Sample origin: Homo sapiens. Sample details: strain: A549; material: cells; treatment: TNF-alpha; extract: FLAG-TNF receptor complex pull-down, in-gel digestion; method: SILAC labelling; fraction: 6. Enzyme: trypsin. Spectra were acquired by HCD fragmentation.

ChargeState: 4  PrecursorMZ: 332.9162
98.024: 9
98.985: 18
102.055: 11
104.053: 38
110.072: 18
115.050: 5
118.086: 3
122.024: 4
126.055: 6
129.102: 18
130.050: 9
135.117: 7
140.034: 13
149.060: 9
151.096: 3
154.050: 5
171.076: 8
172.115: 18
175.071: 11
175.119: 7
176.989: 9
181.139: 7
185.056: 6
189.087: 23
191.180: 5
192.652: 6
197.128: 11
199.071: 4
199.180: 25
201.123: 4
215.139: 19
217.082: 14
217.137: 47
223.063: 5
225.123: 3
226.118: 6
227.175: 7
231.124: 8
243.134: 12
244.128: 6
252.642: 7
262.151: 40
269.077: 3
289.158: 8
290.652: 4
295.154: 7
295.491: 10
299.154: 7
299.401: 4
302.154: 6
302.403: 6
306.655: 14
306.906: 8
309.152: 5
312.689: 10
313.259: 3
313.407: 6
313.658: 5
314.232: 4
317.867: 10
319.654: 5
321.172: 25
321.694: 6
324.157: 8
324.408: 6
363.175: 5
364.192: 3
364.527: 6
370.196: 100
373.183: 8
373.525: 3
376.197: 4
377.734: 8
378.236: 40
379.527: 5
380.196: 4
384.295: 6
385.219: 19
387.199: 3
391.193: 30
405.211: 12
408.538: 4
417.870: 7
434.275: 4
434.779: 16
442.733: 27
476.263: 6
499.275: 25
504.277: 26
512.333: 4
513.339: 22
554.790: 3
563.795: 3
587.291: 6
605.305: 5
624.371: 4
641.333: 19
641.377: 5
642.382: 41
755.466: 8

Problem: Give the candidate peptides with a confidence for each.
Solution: DSELDKHLESR [high, 99%]

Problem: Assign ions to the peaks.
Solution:
- 262.151: y2
- 391.193: y3
- 442.733: y7^2
- 504.277: y4
- 499.275: y8^2
- 321.172: y5^2
- 385.219: y6^2
- 641.333: y5
- 110.072: H immonium
- 405.211: y10^3
- 102.055: E immonium
- 175.071: a2
- 295.491: y7^3
- 373.183: y3-18
- 252.642: y4^2
- 175.119: y1
- 185.056: b2-18
- 244.128: y4-17^2
- 376.197: y9^3
- 380.196: int HLE
- 563.795: y9^2
- 554.790: y9-18^2

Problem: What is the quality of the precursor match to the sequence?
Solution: We calculate m/z 332.9165, so the error is -0.8 ppm.

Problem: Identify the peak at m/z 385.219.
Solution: The peak at m/z 385.219 belongs to y6^2, i.e. the last 6 residues (KHLESR), charge 2+.